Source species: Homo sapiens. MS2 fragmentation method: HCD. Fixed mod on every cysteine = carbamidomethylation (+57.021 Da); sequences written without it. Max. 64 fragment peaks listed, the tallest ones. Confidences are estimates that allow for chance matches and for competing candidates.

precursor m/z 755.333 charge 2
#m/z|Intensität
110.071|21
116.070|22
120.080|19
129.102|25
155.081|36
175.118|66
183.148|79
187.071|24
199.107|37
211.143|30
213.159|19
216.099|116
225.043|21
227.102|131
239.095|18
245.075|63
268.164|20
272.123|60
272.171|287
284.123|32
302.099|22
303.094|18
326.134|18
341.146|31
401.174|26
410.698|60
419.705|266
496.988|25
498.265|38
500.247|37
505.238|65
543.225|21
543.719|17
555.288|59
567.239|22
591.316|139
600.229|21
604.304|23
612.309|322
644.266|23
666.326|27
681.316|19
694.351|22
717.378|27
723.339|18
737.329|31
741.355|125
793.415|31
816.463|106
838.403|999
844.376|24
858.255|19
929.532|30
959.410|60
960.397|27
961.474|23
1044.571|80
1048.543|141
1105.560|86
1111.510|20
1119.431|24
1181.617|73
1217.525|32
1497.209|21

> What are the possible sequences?
EDCGPLPEGGPEPR (confident)

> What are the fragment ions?
155.081  int. GP
175.118  y1
183.148  int. PL-CO
187.071  int. EG
199.107  int. PE-CO
211.143  int. PL
227.102  int. PE
245.075  b2
268.164  int. GPL
272.171  y2
284.123  int. PEG
341.146  int. PEGG
410.698  y8-H2O^2
419.705  y8^2
498.265  y4
555.288  y5
567.239  int. PEGGPE
612.309  y6
723.339  y7-H2O
741.355  y7
838.403  y8
1048.543  y10
1105.560  y11

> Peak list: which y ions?
y1, y2, y4, y5, y6, y7, y8, y10 and y11.

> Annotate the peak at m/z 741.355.
The ion y7 accounts for m/z 741.355: the last 7 residues (EGGPEPR), charge 1+.